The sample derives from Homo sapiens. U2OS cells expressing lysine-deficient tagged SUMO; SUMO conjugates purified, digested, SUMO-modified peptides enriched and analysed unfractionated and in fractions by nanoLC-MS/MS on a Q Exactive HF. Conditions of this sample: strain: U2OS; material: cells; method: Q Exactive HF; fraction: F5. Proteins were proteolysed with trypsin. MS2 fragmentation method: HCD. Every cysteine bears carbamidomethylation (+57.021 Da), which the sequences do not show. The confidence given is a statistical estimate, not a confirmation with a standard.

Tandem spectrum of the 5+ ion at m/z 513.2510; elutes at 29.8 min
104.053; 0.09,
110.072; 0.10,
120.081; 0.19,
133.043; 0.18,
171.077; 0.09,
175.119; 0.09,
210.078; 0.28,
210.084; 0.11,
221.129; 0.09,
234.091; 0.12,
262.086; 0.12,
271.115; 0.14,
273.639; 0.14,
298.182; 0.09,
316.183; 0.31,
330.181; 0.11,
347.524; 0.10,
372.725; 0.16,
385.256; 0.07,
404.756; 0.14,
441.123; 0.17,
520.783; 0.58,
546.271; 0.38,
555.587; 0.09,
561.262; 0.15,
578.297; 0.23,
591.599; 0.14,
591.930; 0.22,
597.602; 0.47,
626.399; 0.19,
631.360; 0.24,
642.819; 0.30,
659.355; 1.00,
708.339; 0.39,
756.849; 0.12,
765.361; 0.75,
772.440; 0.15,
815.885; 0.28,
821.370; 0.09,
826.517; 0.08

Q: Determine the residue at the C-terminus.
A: Arginine, written R.

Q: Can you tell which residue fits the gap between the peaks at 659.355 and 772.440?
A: The residue matching the gap of 113.085 is leucine or isoleucine (L/I), residue mass 113.084.

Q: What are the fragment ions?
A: imm(M) 104.053 | imm(H) 110.072 | imm(C(cam)) 133.043 | y1 175.119 | internal CT-CO 234.091 | internal CT 262.086 | b4²⁺ 273.639 | b5²⁺ 330.181 | y8³⁺ 347.524 | y8²⁺ 520.783 | b4 546.271 | y9²⁺ 578.297 | y14³⁺ 597.602 | a5 631.360 | y10²⁺ 642.819 | b5 659.355 | y11²⁺ 708.339 | y12-NH3²⁺ 756.849 | y12²⁺ 765.361 | b6 772.440 | y13²⁺ 815.885

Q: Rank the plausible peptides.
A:
#1 LREM(ox)LICTNMEDLREQTHTR | firm

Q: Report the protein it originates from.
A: Septin-10 (SEPTIN10, Q9P0V9), residues 298 to 317.

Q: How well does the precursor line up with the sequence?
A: Using the theoretical m/z of 513.2502, one obtains an error of +1.5 ppm.